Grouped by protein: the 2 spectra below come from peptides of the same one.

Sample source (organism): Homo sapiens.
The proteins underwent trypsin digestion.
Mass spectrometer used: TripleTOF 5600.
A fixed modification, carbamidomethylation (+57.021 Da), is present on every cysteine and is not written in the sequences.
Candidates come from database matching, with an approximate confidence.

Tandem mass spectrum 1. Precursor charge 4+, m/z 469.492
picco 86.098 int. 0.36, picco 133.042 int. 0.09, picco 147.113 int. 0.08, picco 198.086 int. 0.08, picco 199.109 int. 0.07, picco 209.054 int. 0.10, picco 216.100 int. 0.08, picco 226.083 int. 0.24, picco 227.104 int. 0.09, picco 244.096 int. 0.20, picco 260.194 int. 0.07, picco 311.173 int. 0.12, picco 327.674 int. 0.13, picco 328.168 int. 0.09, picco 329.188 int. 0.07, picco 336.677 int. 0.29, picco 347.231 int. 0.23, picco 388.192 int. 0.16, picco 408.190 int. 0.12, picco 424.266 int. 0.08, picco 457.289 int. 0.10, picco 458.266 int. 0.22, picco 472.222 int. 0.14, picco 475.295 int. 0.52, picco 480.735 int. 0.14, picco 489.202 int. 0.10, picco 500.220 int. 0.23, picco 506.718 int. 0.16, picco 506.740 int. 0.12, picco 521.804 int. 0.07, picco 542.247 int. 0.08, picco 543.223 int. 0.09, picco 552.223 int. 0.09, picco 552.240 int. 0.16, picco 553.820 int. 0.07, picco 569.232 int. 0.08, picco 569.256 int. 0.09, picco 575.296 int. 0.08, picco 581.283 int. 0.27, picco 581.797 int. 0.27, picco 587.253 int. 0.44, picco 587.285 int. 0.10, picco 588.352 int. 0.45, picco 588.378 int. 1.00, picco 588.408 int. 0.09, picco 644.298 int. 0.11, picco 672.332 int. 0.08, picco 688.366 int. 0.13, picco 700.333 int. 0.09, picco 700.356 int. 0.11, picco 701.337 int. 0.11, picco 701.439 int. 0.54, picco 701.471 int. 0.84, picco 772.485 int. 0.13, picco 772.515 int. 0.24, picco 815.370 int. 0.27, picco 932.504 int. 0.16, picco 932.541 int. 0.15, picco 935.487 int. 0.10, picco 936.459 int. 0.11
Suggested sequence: GNRGDSIDQCALIQSIK
P(correct): 0.99
Explained peaks: immonium L/I = 86.098 | immonium C(cam) = 133.042 | y1 = 147.113 | internal QS-H2O = 198.086 | internal QS = 216.100 | y2 = 260.194 | b3 = 328.168 | y3 = 347.231 | b8++ = 408.190 | y4-NH3 = 458.266 | b9++ = 472.222 | y4 = 475.295 | b5 = 500.220 | b10-H2O++ = 543.223 | b10++ = 552.223 | b6-H2O = 569.232 | b6 = 587.253 | y5 = 588.378 | b12++ = 644.298 | y12++ = 688.366 | b7 = 700.333 | y7 = 772.485 | b8 = 815.370 | y8 = 932.541

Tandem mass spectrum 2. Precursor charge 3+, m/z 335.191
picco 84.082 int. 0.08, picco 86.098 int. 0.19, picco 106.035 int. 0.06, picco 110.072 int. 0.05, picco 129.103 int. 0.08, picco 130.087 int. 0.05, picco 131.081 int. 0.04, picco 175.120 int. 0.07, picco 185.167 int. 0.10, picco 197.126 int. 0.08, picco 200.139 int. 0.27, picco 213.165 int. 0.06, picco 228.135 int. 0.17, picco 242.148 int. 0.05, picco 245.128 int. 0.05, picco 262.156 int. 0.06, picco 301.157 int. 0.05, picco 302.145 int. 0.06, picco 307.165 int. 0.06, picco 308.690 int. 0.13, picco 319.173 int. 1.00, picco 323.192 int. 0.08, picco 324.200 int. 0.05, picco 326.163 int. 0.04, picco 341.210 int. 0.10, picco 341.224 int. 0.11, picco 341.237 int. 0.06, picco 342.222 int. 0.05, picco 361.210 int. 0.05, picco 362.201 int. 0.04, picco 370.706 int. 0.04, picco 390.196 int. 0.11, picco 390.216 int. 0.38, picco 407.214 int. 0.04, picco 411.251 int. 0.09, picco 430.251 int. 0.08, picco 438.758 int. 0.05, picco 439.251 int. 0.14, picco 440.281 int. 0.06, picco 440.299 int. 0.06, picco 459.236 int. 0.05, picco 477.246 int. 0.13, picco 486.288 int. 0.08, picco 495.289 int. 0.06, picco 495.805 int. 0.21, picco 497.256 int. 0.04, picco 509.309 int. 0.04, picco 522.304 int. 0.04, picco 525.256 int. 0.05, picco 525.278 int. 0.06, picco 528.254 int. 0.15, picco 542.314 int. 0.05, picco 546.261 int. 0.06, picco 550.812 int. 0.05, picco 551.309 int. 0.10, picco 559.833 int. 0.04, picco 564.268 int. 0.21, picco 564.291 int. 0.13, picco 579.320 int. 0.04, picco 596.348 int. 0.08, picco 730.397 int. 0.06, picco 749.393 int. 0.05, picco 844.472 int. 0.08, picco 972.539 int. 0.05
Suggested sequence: NILVSSAGSR
P(correct): 0.99
Explained peaks: immonium L/I = 86.098 | y1 = 175.120 | a2 = 200.139 | b2 = 228.135 | y2-NH3 = 245.128 | y2 = 262.156 | y3-H2O = 301.157 | y3-NH3 = 302.145 | y3 = 319.173 | b3 = 341.224 | y4 = 390.216 | b4 = 440.281 | y5-H2O = 459.236 | y5 = 477.246 | b5-H2O = 509.309 | y6-H2O = 546.261 | y6 = 564.268 | b6-H2O = 596.348

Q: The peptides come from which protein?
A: Collagen alpha-3(VI) chain (COL6A3, P12111).